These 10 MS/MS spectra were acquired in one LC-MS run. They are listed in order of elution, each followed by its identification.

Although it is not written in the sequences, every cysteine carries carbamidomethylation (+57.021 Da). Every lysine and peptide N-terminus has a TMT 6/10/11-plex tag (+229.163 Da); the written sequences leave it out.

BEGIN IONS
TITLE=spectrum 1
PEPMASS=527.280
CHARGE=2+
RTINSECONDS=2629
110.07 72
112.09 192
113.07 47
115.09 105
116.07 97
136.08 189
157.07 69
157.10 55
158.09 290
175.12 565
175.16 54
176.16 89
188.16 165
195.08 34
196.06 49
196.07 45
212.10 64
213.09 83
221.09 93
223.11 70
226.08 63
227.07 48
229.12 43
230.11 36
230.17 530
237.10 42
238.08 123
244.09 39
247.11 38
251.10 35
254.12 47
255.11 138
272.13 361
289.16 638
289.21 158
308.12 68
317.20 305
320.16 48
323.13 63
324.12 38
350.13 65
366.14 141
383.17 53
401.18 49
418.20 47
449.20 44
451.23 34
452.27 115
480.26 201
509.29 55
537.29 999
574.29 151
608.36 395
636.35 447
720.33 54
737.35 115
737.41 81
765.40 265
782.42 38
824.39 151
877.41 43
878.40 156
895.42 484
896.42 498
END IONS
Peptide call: SYGVENR - near certain
Backbone bonds with an ion: 6 of 6 | Precursor neutral mass: 1052.545 Da | Order not fixed by the main ion series: none
Assigned peaks:
m/z 112.09: imm. R-NH3
m/z 136.08: imm. Y
m/z 157.10: int(GV)
m/z 158.09: y1-NH3
m/z 175.12: y1
m/z 221.09: int(YG)
m/z 226.08: int(EN-H2O)
m/z 229.12: int(VE)
m/z 230.17: tag ion
m/z 244.09: int(EN)
m/z 272.13: y2-NH3
m/z 289.16: y2
m/z 289.21: a1
m/z 317.20: b1
m/z 320.16: int(YGV)
m/z 401.18: y3-NH3
m/z 418.20: y3
m/z 449.20: int(YGVE)
m/z 452.27: a2
m/z 480.26: b2
m/z 509.29: a3
m/z 537.29: b3
m/z 574.29: y5
m/z 608.36: a4
m/z 636.35: b4
m/z 720.33: y6-NH3
m/z 765.40: b5

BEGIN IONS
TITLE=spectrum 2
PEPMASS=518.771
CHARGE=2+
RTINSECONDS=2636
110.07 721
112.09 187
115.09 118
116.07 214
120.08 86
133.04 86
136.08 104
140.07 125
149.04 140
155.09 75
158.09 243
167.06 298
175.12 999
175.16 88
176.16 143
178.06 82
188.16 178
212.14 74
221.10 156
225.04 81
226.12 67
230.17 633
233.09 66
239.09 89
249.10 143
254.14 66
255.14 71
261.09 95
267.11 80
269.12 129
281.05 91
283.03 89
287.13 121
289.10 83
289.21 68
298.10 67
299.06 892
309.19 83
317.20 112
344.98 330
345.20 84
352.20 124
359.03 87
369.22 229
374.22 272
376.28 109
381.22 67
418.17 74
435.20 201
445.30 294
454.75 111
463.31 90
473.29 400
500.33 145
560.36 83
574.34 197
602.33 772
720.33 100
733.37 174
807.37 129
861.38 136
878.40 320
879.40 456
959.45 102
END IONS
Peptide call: SGVEMER - near certain
Backbone bonds with an ion: 6 of 6 | Precursor neutral mass: 1035.527 Da | Order not fixed by the main ion series: none
Assigned peaks:
m/z 112.09: imm. R-NH3
m/z 158.09: y1-NH3
m/z 175.12: y1
m/z 230.17: tag ion
m/z 287.13: y2-NH3
m/z 289.21: a1
m/z 317.20: b1
m/z 374.22: b2
m/z 418.17: y3-NH3
m/z 435.20: y3
m/z 445.30: a3
m/z 473.29: b3
m/z 574.34: a4
m/z 602.33: b4
m/z 720.33: y6
m/z 733.37: b5

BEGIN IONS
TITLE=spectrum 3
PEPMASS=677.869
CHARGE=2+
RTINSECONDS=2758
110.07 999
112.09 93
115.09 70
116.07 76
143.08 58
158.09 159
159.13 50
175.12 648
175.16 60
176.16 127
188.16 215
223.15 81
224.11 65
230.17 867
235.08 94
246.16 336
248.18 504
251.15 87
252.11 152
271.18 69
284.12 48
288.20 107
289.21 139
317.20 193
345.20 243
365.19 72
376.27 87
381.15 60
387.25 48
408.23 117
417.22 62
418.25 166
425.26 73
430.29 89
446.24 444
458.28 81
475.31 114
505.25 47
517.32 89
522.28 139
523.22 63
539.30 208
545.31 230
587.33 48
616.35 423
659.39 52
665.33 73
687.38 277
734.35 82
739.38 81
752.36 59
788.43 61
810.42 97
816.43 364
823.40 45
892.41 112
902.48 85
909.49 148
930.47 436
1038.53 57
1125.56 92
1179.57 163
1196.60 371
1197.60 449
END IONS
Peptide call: SEVAAENHLR - near certain
Backbone bonds with an ion: 9 of 9 | Precursor neutral mass: 1353.723 Da | Order not fixed by the main ion series: none
Assigned peaks:
m/z 110.07: imm. H
m/z 112.09: imm. R-NH3
m/z 115.09: int(AA-CO)
m/z 143.08: int(AA)
m/z 158.09: y1-NH3
m/z 175.12: y1
m/z 223.15: int(HL-CO)
m/z 224.11: int(NH-CO)
m/z 230.17: tag ion
m/z 251.15: int(HL)
m/z 252.11: int(NH)
m/z 271.18: y2-NH3
m/z 288.20: y2
m/z 289.21: a1
m/z 317.20: b1
m/z 365.19: int(NHL)
m/z 381.15: int(ENH)
m/z 408.23: y3-NH3
m/z 418.25: a2
m/z 425.26: y3
m/z 446.24: b2
m/z 517.32: a3
m/z 522.28: y4-NH3
m/z 539.30: y4
m/z 545.31: b3
m/z 616.35: b4
m/z 659.39: a5
m/z 687.38: b5
m/z 739.38: y6
m/z 788.43: a6
m/z 810.42: y7
m/z 816.43: b6
m/z 902.48: a7
m/z 909.49: y8
m/z 930.47: b7
m/z 1038.53: y9

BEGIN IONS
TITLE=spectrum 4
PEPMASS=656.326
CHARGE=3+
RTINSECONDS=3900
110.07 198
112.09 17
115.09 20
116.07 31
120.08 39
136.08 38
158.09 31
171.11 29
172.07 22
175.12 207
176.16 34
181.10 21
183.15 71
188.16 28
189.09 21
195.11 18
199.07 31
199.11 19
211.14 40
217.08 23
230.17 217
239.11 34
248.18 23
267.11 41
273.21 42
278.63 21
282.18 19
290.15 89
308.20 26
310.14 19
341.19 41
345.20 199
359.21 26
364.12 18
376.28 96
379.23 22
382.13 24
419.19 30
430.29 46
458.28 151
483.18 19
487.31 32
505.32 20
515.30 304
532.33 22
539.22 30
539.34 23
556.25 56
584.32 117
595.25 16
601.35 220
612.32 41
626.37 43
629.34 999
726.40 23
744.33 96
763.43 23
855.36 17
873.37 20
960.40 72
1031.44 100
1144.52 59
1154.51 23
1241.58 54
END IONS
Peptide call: DLGNPPLASESTHEDR - near certain
Backbone bonds with an ion: 14 of 15 | Precursor neutral mass: 1965.956 Da | Order not fixed by the main ion series: S11-T12
Assigned peaks:
m/z 110.07: imm. H
m/z 112.09: imm. R-NH3
m/z 158.09: y1-NH3
m/z 171.11: int(LG)
m/z 172.07: int(GN)
m/z 175.12: y1
m/z 183.15: int(PL-CO)
m/z 189.09: int(ST)
m/z 195.11: int(PP)
m/z 199.07: int(SE-H2O)
m/z 211.14: int(PL)
m/z 217.08: int(SE)
m/z 230.17: tag ion
m/z 239.11: int(TH)
m/z 267.11: int(HE)
m/z 278.63: y4(2+)
m/z 282.18: int(PLA)
m/z 290.15: y2
m/z 308.20: int(PPL)
m/z 345.20: b1
m/z 364.12: int(HED-H2O)
m/z 379.23: int(PPLA)
m/z 382.13: int(HED)
m/z 419.19: y3
m/z 430.29: a2
m/z 458.28: b2
m/z 483.18: int(THED)
m/z 487.31: a3
m/z 515.30: b3
m/z 539.22: y4-NH3
m/z 556.25: y4
m/z 601.35: a4
m/z 612.32: b4-NH3
m/z 629.34: b4
m/z 726.40: b5
m/z 744.33: y6
m/z 855.36: y7-H2O
m/z 873.37: y7
m/z 960.40: y8
m/z 1031.44: y9
m/z 1144.52: y10
m/z 1241.58: y11

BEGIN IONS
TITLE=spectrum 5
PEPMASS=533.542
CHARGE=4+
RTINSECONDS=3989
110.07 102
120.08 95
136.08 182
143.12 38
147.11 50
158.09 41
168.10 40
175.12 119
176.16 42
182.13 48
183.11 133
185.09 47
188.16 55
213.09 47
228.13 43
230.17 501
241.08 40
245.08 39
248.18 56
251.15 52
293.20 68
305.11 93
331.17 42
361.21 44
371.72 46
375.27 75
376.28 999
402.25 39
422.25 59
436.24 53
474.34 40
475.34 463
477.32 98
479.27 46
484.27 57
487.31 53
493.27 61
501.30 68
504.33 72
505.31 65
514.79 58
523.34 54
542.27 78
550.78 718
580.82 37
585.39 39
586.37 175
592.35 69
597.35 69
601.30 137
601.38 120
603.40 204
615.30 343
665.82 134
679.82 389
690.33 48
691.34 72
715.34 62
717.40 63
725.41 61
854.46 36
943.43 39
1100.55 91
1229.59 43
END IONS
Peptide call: RDIQENDEEAVQVK - near certain
Backbone bonds with an ion: 11 of 13 | Precursor neutral mass: 2130.139 Da | Order not fixed by the main ion series: R1-D2, I3-Q4
Assigned peaks:
m/z 228.13: int(VQ)
m/z 230.17: tag ion
m/z 245.08: int(DE)
m/z 251.15: b2(2+)
m/z 371.72: b4(2+)
m/z 376.28: y1
m/z 436.24: b5(2+)
m/z 475.34: y2
m/z 484.27: b2-NH3
m/z 493.27: b6(2+)
m/z 501.30: b2
m/z 542.27: b7-NH3(2+)
m/z 550.78: b7(2+)
m/z 585.39: y3-H2O
m/z 586.37: y3-NH3
m/z 597.35: b3-NH3
m/z 603.40: y3
m/z 615.30: b8(2+)
m/z 679.82: b9(2+)
m/z 715.34: b10(2+)
m/z 725.41: b4-NH3
m/z 854.46: b5-NH3
m/z 1100.55: b7
m/z 1229.59: b8

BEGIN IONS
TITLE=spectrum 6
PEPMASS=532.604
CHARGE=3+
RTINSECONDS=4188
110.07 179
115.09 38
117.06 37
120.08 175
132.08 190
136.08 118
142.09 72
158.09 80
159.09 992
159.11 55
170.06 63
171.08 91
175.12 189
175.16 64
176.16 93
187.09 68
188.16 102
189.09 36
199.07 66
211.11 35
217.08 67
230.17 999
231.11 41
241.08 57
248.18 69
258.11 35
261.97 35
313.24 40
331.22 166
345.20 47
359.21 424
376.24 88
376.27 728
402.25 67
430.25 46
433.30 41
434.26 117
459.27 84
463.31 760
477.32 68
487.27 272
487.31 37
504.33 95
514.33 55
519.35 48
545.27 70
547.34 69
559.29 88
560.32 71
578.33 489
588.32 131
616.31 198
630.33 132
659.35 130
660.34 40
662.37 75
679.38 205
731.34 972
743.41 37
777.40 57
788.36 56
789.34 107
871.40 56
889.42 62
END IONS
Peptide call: EQEDWTDSK - near certain
Backbone bonds with an ion: 8 of 8 | Precursor neutral mass: 1594.790 Da | Order not fixed by the main ion series: none
Assigned peaks:
m/z 159.09: imm. W
m/z 189.09: int(TD-CO)
m/z 199.07: int(TD-H2O)
m/z 217.08: int(TD)
m/z 230.17: tag ion
m/z 258.11: int(QE)
m/z 331.22: a1
m/z 359.21: b1
m/z 376.27: y1
m/z 459.27: a2
m/z 463.31: y2
m/z 487.27: b2
m/z 560.32: y3-H2O
m/z 578.33: y3
m/z 588.32: a3
m/z 616.31: b3
m/z 679.38: y4
m/z 731.34: b4

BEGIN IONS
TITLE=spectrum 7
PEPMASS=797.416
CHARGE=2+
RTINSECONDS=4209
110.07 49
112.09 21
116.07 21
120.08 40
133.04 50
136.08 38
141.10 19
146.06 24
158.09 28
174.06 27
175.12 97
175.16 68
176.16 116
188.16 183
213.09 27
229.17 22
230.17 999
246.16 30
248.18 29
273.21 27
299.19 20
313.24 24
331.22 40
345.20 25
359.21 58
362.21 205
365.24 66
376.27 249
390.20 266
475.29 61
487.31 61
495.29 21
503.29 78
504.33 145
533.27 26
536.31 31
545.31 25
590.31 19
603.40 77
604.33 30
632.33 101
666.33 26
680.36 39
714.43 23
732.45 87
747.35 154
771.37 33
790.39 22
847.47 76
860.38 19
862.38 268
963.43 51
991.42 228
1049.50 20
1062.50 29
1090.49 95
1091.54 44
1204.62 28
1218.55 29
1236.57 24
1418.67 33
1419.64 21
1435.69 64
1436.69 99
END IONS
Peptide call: CLEDDEVQK - near certain
Backbone bonds with an ion: 8 of 8 | Precursor neutral mass: 1592.817 Da | Order not fixed by the main ion series: none
Assigned peaks:
m/z 133.04: imm. C(cam)
m/z 230.17: tag ion
m/z 362.21: a1
m/z 376.27: y1
m/z 390.20: b1
m/z 475.29: a2
m/z 487.31: y2-NH3
m/z 503.29: b2
m/z 504.33: y2
m/z 603.40: y3
m/z 604.33: a3
m/z 632.33: b3
m/z 714.43: y4-H2O
m/z 732.45: y4
m/z 747.35: b4
m/z 847.47: y5
m/z 862.38: b5
m/z 963.43: a6
m/z 991.42: b6
m/z 1062.50: a7
m/z 1090.49: b7
m/z 1091.54: y7
m/z 1204.62: y8
m/z 1218.55: b8

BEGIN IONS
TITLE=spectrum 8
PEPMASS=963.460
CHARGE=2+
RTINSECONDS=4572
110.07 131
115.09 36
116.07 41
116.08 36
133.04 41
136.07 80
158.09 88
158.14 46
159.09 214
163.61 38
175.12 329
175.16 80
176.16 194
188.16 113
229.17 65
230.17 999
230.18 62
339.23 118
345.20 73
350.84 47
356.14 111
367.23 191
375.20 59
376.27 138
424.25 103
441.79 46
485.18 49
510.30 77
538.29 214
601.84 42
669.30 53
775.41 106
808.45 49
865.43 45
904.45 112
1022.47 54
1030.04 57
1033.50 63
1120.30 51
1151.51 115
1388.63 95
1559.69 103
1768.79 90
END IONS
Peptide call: HGNPEEEEWLTAER - near certain
Backbone bonds with an ion: 9 of 13 | Precursor neutral mass: 1924.905 Da | Order not fixed by the main ion series: P4-E6, L10-T11, A12-E13
Assigned peaks:
m/z 110.07: imm. H
m/z 158.09: y1-NH3
m/z 159.09: imm. W
m/z 175.12: y1
m/z 230.17: tag ion
m/z 339.23: a1
m/z 356.14: int(PEE)
m/z 367.23: b1
m/z 375.20: y3
m/z 424.25: b2
m/z 485.18: int(PEEE)
m/z 510.30: a3
m/z 538.29: b3
m/z 669.30: b9(2+)
m/z 775.41: y6
m/z 904.45: y7
m/z 1022.47: b7
m/z 1033.50: y8
m/z 1151.51: b8
m/z 1388.63: y11
m/z 1559.69: y13

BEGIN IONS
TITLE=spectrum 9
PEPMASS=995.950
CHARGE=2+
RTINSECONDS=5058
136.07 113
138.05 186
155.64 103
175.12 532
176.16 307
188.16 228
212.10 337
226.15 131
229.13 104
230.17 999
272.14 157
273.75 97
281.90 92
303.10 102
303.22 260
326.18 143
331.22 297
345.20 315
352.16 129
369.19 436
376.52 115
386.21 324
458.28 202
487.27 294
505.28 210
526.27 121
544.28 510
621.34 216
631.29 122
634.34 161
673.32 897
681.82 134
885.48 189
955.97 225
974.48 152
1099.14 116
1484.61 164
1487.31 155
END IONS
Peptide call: TSSFT(+79.97)EQLDEGTPNR - very likely; or TS(+79.97)SFTEQLDEGTPNR - long shot; or TSS(+79.97)FTEQLDEGTPNR - long shot
Too few site-determining ions to place the modification firmly.
Backbone bonds with an ion: 6 of 14 | Precursor neutral mass: 1989.885 Da | Order not fixed by the main ion series: F4-D9, G11-T12, P13-N14
Assigned peaks, assuming the first:
m/z 175.12: y1
m/z 212.10: int(PN)
m/z 230.17: tag ion
m/z 272.14: y2-NH3
m/z 303.22: a1
m/z 331.22: b1
m/z 369.19: y3-NH3
m/z 386.21: y3
m/z 505.28: b3
m/z 526.27: y5-H2O
m/z 544.28: y5
m/z 634.34: b4-H2O
m/z 673.32: y6

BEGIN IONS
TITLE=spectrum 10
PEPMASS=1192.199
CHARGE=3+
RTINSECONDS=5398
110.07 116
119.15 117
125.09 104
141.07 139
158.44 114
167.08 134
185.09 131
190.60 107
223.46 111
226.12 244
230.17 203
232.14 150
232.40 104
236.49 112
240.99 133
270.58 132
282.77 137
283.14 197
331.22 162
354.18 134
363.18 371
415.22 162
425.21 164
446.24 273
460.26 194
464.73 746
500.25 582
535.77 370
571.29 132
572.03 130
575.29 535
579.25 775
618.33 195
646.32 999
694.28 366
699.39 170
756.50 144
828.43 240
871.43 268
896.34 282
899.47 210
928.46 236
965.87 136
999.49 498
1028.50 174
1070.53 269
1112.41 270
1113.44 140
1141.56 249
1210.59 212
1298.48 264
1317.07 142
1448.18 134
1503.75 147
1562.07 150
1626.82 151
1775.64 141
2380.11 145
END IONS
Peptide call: TDEAPQGAAASSSVAGAVGMTTSGESESDDSEMGR - very likely
Backbone bonds with an ion: 16 of 34 | Precursor neutral mass: 3573.575 Da | Order not fixed by the main ion series: P5-Q6, S11-S23, G24-E25, S26-E27, S28-D29, S31-E32, G34-R35
Assigned peaks:
m/z 226.12: int(PQ)
m/z 230.17: tag ion
m/z 232.14: y2
m/z 283.14: int(PQG)
m/z 331.22: b1
m/z 354.18: int(APQG)
m/z 363.18: y3
m/z 425.21: int(PQGAA)
m/z 446.24: b2
m/z 575.29: b3
m/z 579.25: y5
m/z 618.33: a4
m/z 646.32: b4
m/z 694.28: y6
m/z 871.43: b6
m/z 896.34: y8
m/z 928.46: b7
m/z 999.49: b8
m/z 1070.53: b9
m/z 1112.41: y10
m/z 1141.56: b10
m/z 1210.59: b11-H2O
m/z 1298.48: y12

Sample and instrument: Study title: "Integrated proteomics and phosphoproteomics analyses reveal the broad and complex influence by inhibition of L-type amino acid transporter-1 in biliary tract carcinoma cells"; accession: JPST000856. Origin (species): Homo sapiens. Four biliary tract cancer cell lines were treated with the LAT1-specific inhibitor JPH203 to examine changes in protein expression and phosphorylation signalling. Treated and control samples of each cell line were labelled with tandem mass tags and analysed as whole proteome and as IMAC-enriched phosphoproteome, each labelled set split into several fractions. The digest was prepared with trypsin. Instrument used: Q Exactive.